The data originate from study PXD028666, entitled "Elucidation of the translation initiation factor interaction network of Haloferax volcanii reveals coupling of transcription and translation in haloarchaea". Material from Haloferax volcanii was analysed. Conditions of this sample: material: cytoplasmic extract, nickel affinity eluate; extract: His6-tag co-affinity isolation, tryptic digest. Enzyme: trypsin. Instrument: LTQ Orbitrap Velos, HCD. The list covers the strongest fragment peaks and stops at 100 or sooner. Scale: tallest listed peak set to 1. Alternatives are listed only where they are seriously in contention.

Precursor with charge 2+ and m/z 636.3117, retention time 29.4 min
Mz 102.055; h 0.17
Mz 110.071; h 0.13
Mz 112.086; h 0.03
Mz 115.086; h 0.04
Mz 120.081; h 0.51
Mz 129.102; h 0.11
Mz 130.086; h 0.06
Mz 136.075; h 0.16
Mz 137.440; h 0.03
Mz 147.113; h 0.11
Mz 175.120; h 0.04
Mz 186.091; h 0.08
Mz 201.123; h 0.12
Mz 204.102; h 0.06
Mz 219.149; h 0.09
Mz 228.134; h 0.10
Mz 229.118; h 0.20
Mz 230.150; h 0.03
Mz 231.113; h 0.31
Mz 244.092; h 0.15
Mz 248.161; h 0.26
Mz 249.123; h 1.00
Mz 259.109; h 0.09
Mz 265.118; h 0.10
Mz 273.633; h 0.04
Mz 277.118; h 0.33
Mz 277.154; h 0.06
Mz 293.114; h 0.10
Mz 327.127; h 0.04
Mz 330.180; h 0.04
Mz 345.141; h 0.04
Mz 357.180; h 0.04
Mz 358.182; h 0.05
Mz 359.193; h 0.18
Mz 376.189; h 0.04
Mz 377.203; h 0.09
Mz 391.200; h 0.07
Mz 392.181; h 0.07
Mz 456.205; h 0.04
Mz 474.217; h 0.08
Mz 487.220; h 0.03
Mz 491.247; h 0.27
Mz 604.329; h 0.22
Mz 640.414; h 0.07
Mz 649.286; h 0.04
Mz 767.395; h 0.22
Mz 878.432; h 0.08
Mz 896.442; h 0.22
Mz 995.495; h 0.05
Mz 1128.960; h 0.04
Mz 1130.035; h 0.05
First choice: EFVEYLNETK, 99%
Modifications: none; Precursor error: +0.6 ppm; Share of listed intensity explained: 81%; Backbone bonds with an ion: 8 of 9; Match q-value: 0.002; From protein: DNA gyrase subunit B (gyrB, D4GZ01); Location: 228-237; Species: Haloferax volcanii; Observed mass: 1270.609 Da
Annotated peaks: a1 at 102.06; F immonium at 120.08; y1-H2O at 129.10; y1-NH3 at 130.09; Y immonium at 136.08; y1 at 147.11; VE-CO internal at 201.12; LN internal at 228.13; VE internal at 229.12; y2-H2O at 230.15; NE internal at 244.09; y2 at 248.16; a2 at 249.12; b2-H2O at 259.11; EY-CO internal at 265.12; b2 at 277.12; YL internal at 277.15; EY internal at 293.11; NET internal at 345.14; LNE internal at 357.18; y3-H2O at 359.19; b3 at 376.19; y3 at 377.20; YLN internal at 391.20; VEY internal at 392.18; y4-NH3 at 474.22; b4-H2O at 487.22; y4 at 491.25; y5 at 604.33; y6 at 767.40; y7-H2O at 878.43; y7 at 896.44